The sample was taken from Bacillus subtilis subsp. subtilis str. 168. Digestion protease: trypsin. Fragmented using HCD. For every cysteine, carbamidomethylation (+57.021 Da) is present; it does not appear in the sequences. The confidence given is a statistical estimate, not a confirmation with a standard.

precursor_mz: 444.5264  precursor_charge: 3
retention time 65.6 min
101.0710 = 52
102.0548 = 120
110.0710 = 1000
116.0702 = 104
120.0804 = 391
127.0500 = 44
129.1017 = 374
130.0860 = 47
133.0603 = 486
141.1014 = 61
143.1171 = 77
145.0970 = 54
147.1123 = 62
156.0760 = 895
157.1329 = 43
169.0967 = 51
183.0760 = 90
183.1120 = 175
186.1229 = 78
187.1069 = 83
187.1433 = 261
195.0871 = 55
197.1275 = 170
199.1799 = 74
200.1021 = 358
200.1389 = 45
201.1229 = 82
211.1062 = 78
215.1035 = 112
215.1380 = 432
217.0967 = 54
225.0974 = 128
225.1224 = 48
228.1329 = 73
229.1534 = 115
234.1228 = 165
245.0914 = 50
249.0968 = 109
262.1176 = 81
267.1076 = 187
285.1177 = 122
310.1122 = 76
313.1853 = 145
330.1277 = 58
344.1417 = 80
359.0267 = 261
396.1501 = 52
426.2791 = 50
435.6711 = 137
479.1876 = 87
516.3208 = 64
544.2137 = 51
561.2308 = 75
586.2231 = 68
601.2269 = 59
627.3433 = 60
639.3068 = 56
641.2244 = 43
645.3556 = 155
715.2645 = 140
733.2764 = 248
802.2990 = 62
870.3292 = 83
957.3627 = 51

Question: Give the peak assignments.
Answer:
  156.0760 y1
  285.1177 y2
  561.2308 y4
  733.2764 y6
  870.3292 y7
  435.6711 y7++
  957.3627 y8
  479.1876 y8++
  228.1329 b2
  267.1076 y2-H2O
  396.1501 y3-H2O
  715.2645 y6-H2O
  601.2269 y10-NH3++
  211.1062 b2-NH3
  200.1389 a2
  195.0871 HG internal
  225.0974 SH internal
  234.1228 NF-CO internal
  262.1176 NF internal
  310.1122 HGD internal
  102.0548 immonium E
  110.0710 immonium H
  120.0804 immonium F

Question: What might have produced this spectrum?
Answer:
  LNFSHGDFEEH, 0.99

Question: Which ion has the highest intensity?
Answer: The ion immonium H gives the peak at m/z 110.0710; it corresponds to the immonium ion of histidine.

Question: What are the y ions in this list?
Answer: y1, y2, y4, y6, y7 and y8.

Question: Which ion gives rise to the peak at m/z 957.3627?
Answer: Assignment for m/z 957.3627: y8, i.e. the last 8 residues (SHGDFEEH), charge 1+.